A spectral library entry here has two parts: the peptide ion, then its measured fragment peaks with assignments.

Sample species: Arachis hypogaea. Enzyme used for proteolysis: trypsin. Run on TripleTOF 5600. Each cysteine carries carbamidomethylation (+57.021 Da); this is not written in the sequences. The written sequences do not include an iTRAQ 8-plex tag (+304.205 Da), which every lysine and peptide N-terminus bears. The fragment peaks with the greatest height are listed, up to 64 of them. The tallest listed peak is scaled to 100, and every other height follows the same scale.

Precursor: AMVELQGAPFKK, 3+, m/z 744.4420
110.074 [18];
136.076 [44];
141.097 [27];
143.101 [26];
145.102 [18];
147.110 [23];
157.098 [11];
159.105 [16];
160.089 [20];
161.113 [13];
163.108 [18];
189.091 [11];
191.107 [20];
201.184 [100];
203.185 [24];
205.193 [17];
215.124 [13];
219.194 [46];
221.196 [18];
305.210 [29];
323.225 [12];
331.158 [9];
349.234 [11];
376.250 [87] b1;
404.277 [9];
434.249 [13];
451.304 [27];
451.321 [41] y1;
463.281 [9];
479.290 [17] a2;
491.257 [9];
507.273 [27];
507.297 [27] b2;
539.355 [13];
564.876 [11];
606.345 [17];
606.370 [27] b3;
619.336 [16];
649.385 [9];
735.389 [40];
735.408 [23] b4;
735.431 [15];
824.521 [12];
825.443 [11];
848.477 [16] b5;
848.497 [17];
849.404 [13];
850.383 [20];
909.524 [10];
917.521 [14];
963.495 [25];
964.081 [14];
964.552 [20];
965.618 [16];
976.529 [17] b6;
1007.534 [11];
1033.587 [19] b7;
1037.606 [9];
1126.545 [12];
1127.529 [22];
1127.758 [15] y4;
1128.730 [15];
1701.807 [12];
2231.341 [64] parent
Conf.: 0.99